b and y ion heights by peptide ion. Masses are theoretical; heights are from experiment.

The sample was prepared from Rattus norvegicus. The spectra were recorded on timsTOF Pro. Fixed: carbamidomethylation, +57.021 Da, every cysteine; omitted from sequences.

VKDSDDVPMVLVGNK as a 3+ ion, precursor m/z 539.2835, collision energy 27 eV
318.177 40 y3
343.198 64 b3
380.180 65 b7++
417.246 53 y4
428.706 83 b8++
429.249 92 y8++
530.330 49 y5
543.760 44 b10++
545.257 20 b5
629.398 94 y6
660.284 27 b6
759.352 100 b7
760.439 32 y7
856.405 35 b8
857.491 63 y8
987.445 31 b9
1086.514 28 b10

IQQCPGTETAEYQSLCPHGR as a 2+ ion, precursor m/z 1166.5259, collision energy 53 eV
242.150 10 b2
370.208 100 b3
466.252 50 y4
530.239 35 b4
626.283 28 y5
826.399 48 y7
954.457 62 y8
1547.691 26 y13

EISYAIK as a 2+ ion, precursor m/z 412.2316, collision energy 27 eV
260.197 24 y2
330.166 61 b3
331.234 94 y3
494.297 36 y4
564.266 17 b5
581.329 100 y5

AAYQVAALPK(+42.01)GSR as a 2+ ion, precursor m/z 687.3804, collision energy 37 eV
306.145 20 b3
319.172 7 y3
434.203 49 b4
489.278 11 y4
533.272 21 b5
586.331 90 y5
604.309 13 b6
675.346 20 b7
699.415 28 y6
770.452 62 y7
788.430 7 b8
841.489 100 y8
940.557 40 y9
1068.616 10 y10
1231.679 3 y11

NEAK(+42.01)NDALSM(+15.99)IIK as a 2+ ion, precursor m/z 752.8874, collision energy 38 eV
244.093 66 b2
315.130 49 b3
485.235 48 b4
520.316 72 y4
599.278 83 b5
607.348 68 y5
714.305 65 b6
720.432 100 y6
785.342 44 b7
791.470 45 y7
898.427 29 b8
906.496 33 y8
1020.539 41 y9
1132.494 52 b10
1190.645 66 y10
1261.682 41 y11
1358.662 62 b12

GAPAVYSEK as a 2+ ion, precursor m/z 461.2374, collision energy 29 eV
276.155 60 y2
363.187 36 y3
526.251 100 y4
625.319 60 y5
646.320 41 b7
696.356 27 y6
793.409 16 y7

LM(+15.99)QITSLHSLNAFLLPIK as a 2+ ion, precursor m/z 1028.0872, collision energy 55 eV
357.250 100 y3
470.334 47 y4
583.418 30 y5
730.486 22 y6
801.523 18 y7
915.566 35 y8
1027.524 40 b9
1028.650 42 y9
1115.682 39 y10
1252.741 34 y11
1254.651 45 b11
1325.688 18 b12
1698.925 8 b15

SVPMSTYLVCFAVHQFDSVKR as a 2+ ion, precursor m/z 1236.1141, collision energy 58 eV
751.410 26 y6
766.344 40 b7
879.428 65 b8
978.496 97 b9
1016.527 46 y8
1115.596 100 y9
1186.633 78 y10
1493.732 34 y12

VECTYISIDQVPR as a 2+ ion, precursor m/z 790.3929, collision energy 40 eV
272.172 53 y2
389.149 100 b3
490.197 45 b4
499.299 36 y4
614.326 25 y5
653.260 29 b5
766.344 30 b6
814.442 35 y7
927.526 66 y8
1090.589 61 y9

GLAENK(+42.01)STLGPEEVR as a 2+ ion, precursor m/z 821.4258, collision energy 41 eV
274.187 43 y2
371.193 34 b4
403.230 22 y3
485.235 14 b5
532.273 36 y4
629.325 69 y5
655.341 54 b6
686.347 100 y6
742.373 28 b7
799.431 32 y7
843.421 7 b8
900.479 37 y8
956.505 35 b9
987.511 32 y9
1013.526 22 b10
1157.616 9 y10
1271.659 15 y11
1368.664 20 b13